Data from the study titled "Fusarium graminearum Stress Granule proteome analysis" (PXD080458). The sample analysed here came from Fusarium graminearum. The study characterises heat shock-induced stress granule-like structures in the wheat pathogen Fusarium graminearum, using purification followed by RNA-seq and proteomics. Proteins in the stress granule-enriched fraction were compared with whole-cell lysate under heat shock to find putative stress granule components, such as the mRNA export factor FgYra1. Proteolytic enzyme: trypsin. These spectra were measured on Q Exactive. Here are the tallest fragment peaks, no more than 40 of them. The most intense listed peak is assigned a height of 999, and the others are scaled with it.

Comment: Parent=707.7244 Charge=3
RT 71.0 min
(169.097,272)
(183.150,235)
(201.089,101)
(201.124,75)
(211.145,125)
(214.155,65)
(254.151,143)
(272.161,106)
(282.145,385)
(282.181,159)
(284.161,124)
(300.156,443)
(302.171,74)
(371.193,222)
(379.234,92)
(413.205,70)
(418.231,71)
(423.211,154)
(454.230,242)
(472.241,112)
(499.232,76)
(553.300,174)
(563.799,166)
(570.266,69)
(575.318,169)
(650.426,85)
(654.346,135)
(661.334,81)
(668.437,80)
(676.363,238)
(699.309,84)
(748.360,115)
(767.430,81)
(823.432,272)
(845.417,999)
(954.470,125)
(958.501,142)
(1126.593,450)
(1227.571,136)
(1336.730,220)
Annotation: 418.23: y4+, 661.33: y6+, 748.36: y7+, 845.42: y8+, 423.21: y8++, 958.50: y9+, 1126.59: y11+, 563.80: y11++, 1336.73: y13+, 201.09: b2+, 300.16: b3+, 371.19: b4+, 472.24: b5+, 282.15: b3-H2O+, 454.23: b5-H2O+, 553.30: b6-H2O+, 654.35: b7-H2O+, 767.43: b8-H2O+, 272.16: a3+, 169.10: int PA, 183.15: int LP-CO, 201.12: int TV, 211.15: int LP, 282.18: int LPA, 284.16: int TVT-H2O, 302.17: int TVT, 379.23: int PLPA, 499.23: int PSGWA, 570.27: int PSGWAA
Top hit: (ac)-ASVATVTLPLPALPSGWAAEK - 99%
Formula: C98H157N23O29 | Monoisotopic mass: 2120.1518 Da | Matched intensity: 80% | Bonds covered: 11 of 20 | Species: Gibberella zeae | Order taken from the database: A1-S2, V6-L8, P9-L10, P11-A12, G16-W17, A18-K21